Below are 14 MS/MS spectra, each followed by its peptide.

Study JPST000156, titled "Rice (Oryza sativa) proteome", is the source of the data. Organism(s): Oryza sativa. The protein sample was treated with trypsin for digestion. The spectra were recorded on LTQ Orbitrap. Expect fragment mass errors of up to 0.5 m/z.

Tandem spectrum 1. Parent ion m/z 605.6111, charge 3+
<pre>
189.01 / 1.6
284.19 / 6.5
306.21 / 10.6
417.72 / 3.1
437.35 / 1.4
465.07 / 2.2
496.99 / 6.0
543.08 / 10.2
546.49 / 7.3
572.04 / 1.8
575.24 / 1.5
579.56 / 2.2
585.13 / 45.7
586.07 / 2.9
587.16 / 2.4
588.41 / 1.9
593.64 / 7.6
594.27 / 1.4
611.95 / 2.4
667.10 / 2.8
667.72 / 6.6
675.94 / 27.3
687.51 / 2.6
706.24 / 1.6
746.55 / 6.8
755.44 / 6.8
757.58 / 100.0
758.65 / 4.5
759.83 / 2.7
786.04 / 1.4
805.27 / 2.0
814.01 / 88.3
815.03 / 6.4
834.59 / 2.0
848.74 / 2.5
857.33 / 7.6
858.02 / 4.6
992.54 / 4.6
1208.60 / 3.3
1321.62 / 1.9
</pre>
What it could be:
1. TSIYQMVSAFEHDMR, 0.99
Modifications: none
Labelled peaks:
- 757.58: y12^2+
- 814.01: y13^2+
- 675.94: y11^2+
- 306.21: y2
- 543.08: y13^3+
- 593.64: b5
- 546.49: y9^2+
- 746.55: b13-18^2+
- 755.44: b13^2+
- 284.19: b3-18
- 496.99: y8^2+
- 992.54: y8
- 417.72: y6^2+
- 667.10: y11-18^2+
- 687.51: y5
- 848.74: y14-18^2+
- 611.95: y10^2+
- 834.59: y6

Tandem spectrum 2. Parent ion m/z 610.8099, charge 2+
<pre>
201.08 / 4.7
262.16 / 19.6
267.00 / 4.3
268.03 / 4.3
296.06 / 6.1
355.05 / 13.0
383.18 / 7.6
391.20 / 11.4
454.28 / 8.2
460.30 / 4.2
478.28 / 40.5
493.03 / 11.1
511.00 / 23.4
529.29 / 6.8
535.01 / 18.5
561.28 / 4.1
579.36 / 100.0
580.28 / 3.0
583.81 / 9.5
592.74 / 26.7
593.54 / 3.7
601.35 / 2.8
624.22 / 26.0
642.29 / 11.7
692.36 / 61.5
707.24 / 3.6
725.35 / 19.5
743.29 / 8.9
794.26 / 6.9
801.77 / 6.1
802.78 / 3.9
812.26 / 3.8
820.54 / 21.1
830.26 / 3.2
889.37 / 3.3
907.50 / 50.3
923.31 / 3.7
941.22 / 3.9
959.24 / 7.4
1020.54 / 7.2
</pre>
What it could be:
1. EAISQITSESR, 0.99
Modifications: none
Labelled peaks:
- 579.36: y5
- 692.36: y6
- 907.50: y8
- 478.28: y4
- 624.22: b6-18
- 511.00: y9^2+
- 820.54: y7
- 262.16: y2
- 725.35: b7-18
- 642.29: b6
- 391.20: y3
- 743.29: b7
- 454.28: y8^2+
- 383.18: b4-18
- 1020.54: y9
- 529.29: b5
- 296.06: b3-18
- 201.08: b2
- 460.30: y4-18
- 561.28: y5-18
- 889.37: y8-18
- 580.28: y5 13C

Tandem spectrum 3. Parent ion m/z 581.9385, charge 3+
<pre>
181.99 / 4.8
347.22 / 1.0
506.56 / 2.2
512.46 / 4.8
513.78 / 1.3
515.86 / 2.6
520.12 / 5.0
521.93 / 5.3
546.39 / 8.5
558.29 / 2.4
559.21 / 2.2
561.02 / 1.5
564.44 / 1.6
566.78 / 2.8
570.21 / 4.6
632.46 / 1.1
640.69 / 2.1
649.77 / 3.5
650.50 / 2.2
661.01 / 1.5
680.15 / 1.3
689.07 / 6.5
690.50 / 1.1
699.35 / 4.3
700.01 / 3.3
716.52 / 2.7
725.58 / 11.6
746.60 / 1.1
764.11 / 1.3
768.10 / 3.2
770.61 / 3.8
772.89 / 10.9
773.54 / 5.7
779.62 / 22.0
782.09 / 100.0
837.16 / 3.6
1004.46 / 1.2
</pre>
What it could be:
1. ADC[Carbamidomethyl]VIHTHKEEELY, 0.99
Modifications: carbamidomethylation on C3
Labelled peaks:
- 782.09: b13^2+
- 779.62: y12^2+
- 725.58: b12^2+
- 772.89: b13-18^2+
- 520.12: y12^3+
- 181.99: y1
- 699.35: y11^2+
- 837.16: y13^2+
- 649.77: y10^2+
- 716.52: b12-18^2+

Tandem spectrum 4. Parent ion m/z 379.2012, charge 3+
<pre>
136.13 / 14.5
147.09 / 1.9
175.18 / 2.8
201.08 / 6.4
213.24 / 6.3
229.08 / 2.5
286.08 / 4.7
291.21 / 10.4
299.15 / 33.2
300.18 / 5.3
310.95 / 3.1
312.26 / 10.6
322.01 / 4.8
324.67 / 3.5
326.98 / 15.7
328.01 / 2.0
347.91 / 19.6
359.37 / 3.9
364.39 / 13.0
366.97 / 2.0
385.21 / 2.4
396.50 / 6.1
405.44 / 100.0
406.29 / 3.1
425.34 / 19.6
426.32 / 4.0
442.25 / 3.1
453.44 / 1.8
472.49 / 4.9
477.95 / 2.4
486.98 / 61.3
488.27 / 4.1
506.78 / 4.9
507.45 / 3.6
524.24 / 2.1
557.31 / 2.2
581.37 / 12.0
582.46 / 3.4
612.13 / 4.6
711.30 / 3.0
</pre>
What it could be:
1. YYDLGVLHR, 0.99
Modifications: none
Labelled peaks:
- 405.44: y7^2+
- 486.98: y8^2+
- 299.15: a2
- 425.34: y3
- 347.91: y6^2+
- 326.98: b2
- 136.13: imm Y
- 581.37: y5
- 312.26: y2
- 291.21: y5^2+
- 426.32: y3 13C
- 582.46: y5 13C
- 442.25: b3
- 711.30: b6
- 175.18: y1
- 524.24: y4

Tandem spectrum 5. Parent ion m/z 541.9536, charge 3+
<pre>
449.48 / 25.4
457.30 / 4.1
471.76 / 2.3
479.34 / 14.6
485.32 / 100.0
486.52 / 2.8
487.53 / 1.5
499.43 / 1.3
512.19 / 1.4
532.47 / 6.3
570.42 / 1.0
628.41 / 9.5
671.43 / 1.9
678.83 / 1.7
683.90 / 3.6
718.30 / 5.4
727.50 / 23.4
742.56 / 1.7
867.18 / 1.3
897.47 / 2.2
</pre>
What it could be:
1. GLPTPTDEHPKIYR, 0.90
Modifications: none
Labelled peaks:
- 485.32: y12^3+
- 727.50: y12^2+
- 479.34: y12-18^3+
- 628.41: y10^2+
- 718.30: y12-18^2+
- 471.76: y7^2+

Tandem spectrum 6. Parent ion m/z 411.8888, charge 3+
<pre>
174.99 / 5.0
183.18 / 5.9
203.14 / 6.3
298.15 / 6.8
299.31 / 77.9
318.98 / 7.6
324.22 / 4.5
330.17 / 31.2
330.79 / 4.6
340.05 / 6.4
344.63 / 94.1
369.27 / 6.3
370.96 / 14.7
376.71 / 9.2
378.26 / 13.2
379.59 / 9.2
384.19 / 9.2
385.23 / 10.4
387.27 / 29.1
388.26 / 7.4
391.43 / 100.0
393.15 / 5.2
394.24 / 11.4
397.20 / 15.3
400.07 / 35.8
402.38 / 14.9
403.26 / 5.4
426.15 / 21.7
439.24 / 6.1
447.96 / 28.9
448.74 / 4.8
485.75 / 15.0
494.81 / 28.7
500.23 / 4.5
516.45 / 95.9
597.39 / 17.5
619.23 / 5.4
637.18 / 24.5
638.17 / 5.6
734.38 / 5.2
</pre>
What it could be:
1. TTHC[Carbamidomethyl]HPILVR, 0.99
Modifications: carbamidomethylation on C4
Labelled peaks:
- 516.45: y8^2+
- 344.63: y8^3+
- 299.31: y5^2+
- 387.27: y3
- 447.96: y7^2+
- 637.18: b5
- 597.39: y5
- 378.26: y9^3+
- 388.26: y3 13C
- 340.05: b3
- 369.27: y3-18
- 203.14: b2
- 638.17: b5 13C
- 619.23: b5-18

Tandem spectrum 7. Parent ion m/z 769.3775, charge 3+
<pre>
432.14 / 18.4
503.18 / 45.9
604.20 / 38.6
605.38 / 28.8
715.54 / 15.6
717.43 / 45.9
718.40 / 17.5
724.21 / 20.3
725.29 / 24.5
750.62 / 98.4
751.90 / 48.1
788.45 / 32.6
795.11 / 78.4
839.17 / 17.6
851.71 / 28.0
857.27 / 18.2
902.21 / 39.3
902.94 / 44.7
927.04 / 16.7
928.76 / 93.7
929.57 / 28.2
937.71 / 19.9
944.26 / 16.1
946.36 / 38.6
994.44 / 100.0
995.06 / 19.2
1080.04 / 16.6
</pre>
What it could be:
1. GFGFITYASSEEASAAITALDGK, 0.90
Modifications: none
Labelled peaks:
- 994.44: b20^2+
- 928.76: b19-18^2+
- 795.11: b16^2+
- 503.18: y5
- 717.43: y7
- 902.21: b18^2+
- 604.20: y6
- 946.36: y10
- 788.45: y8
- 851.71: b17^2+
- 725.29: y15^2+
- 724.21: b14^2+
- 937.71: b19^2+
- 432.14: y4
- 857.27: b8
- 718.40: y7 13C
- 944.26: b9

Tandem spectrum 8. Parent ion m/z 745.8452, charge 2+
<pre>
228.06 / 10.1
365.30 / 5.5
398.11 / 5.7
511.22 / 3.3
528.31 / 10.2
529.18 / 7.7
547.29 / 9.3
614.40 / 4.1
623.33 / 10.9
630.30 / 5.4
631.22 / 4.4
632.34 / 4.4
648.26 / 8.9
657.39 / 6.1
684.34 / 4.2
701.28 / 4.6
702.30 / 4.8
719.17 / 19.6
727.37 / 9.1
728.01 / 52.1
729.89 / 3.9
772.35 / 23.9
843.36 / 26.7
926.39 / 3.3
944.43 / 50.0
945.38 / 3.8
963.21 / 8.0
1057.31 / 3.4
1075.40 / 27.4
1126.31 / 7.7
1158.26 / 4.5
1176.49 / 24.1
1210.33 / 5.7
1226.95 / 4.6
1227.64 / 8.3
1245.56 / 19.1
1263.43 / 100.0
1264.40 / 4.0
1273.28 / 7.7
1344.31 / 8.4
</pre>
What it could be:
1. NISTMTADEYFAK, 0.99
Modifications: none
Labelled peaks:
- 1263.43: y11
- 944.43: y8
- 1075.40: y9
- 843.36: y7
- 1176.49: y10
- 772.35: y6
- 719.17: b7
- 1245.56: y11-18 or a11
- 623.33: y11-18^2+
- 528.31: y4
- 228.06: b2
- 547.29: b5
- 648.26: b6
- 1344.31: b12
- 963.21: b9
- 1126.31: b10
- 1273.28: b11
- 657.39: y5
- 398.11: b4-18
- 365.30: y3
- 630.30: b6-18
- 702.30: b7-17
- 701.28: b7-18
- 1264.40: y11 13C
- 1057.31: y9-18
- 926.39: y8-18
- 511.22: y4-17

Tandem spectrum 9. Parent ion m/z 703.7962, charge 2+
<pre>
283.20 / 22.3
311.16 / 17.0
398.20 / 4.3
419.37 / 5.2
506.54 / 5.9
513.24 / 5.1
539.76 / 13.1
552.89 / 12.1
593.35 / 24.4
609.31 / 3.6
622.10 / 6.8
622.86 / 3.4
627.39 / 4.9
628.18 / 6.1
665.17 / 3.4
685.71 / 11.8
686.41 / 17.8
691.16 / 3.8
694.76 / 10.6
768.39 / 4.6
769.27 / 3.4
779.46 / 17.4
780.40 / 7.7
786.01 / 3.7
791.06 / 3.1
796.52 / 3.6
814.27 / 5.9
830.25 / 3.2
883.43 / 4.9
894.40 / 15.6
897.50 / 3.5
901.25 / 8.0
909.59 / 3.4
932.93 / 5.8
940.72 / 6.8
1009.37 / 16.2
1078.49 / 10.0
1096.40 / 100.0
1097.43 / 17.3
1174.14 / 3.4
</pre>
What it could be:
1. YFSDDWSSNASK, 0.99
Modifications: none
Labelled peaks:
- 1096.40: y10
- 593.35: y6
- 283.20: a2
- 779.46: y7
- 1097.43: y10 13C
- 311.16: b2
- 1009.37: y9
- 894.40: y8
- 539.76: y10-18^2+
- 694.76: parent-18^2+
- 1078.49: y10-18
- 901.25: b7
- 780.40: y7 13C
- 628.18: b5
- 814.27: b6
- 419.37: y4
- 513.24: b4
- 883.43: b7-18
- 398.20: b3

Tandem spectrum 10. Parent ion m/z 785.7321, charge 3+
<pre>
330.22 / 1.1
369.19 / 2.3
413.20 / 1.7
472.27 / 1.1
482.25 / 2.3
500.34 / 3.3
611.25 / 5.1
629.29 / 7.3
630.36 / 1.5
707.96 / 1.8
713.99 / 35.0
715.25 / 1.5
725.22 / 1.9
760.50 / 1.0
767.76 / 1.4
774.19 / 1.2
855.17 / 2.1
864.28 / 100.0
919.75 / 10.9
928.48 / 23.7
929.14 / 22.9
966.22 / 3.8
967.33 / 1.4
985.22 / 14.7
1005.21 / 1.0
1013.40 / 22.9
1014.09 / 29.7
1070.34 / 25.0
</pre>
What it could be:
1. SELGLEPGTEAENVYHVGQVVK, 0.90
Modifications: none
Labelled peaks:
- 864.28: y16^2+ or b16^2+
- 713.99: b14^2+ or y20^3+
- 1070.34: y20^2+
- 928.48: y17^2+
- 1013.40: b10
- 985.22: y18^2+
- 919.75: y17-18^2+ or y17-17^2+
- 500.34: b5
- 482.25: b5-18
- 369.19: b4-18

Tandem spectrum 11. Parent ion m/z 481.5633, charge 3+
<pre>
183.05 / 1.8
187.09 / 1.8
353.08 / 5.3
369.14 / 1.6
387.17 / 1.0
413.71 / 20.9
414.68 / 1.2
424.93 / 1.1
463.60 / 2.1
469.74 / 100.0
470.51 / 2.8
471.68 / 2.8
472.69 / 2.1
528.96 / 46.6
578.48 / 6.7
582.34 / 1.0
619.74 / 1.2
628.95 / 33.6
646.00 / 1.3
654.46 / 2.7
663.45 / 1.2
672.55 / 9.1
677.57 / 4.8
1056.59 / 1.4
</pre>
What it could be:
1. VSTVPSAHSEGEDK, 0.90
Modifications: none
Labelled peaks:
- 528.96: y10^2+
- 628.95: y12^2+
- 413.71: y12-18^3+
- 672.55: y13^2+
- 578.48: y11^2+
- 353.08: y10^3+
- 187.09: b2
- 387.17: b4

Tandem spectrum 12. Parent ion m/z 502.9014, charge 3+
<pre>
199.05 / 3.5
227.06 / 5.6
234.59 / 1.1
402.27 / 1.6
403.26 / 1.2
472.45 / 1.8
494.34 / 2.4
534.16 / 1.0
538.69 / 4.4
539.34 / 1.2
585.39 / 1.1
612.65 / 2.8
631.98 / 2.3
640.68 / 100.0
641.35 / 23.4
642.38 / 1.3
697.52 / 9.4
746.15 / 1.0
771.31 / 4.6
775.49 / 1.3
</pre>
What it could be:
1. LLGFSC[Carbamidomethyl]DDVESHK, 0.90
Modifications: carbamidomethylation on C6
Labelled peaks:
- 640.68: y11^2+
- 697.52: y12^2+
- 227.06: b2
- 538.69: y9^2+
- 199.05: a2
- 631.98: y11-18^2+

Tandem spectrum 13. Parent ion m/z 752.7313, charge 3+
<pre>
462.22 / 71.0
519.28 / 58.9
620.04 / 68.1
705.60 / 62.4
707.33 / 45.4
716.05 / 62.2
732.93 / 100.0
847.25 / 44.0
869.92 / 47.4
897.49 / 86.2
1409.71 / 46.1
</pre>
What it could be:
1. QFC[Carbamidomethyl]AIINPPQSAILAIGSAER, 0.90
Modifications: carbamidomethylation on C3
Labelled peaks:
- 462.22: y4
- 620.04: b5
- 705.60: y14^2+
- 519.28: y5
- 869.92: b16^2+
- 1409.71: y14
- 847.25: b7

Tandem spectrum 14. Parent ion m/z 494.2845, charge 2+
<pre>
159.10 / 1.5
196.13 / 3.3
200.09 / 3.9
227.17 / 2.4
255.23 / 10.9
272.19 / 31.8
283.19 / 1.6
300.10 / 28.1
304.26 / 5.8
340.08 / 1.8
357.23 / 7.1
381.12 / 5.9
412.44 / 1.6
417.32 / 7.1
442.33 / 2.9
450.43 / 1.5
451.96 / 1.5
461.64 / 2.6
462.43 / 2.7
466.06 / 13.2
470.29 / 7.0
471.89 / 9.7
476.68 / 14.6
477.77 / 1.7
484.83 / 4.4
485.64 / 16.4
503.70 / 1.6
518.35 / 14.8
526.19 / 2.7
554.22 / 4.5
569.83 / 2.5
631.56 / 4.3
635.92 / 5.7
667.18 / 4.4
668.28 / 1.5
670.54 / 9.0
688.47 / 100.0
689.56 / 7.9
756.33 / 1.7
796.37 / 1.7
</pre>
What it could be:
1. WLGLTLER, 0.99
Modifications: none
Labelled peaks:
- 688.47: y6
- 272.19: a2
- 300.10: b2
- 485.64: parent-18^2+
- 518.35: y4
- 689.56: y6 13C
- 357.23: b3
- 417.32: y3
- 470.29: b4
- 304.26: y2
- 631.56: y5
- 442.33: a4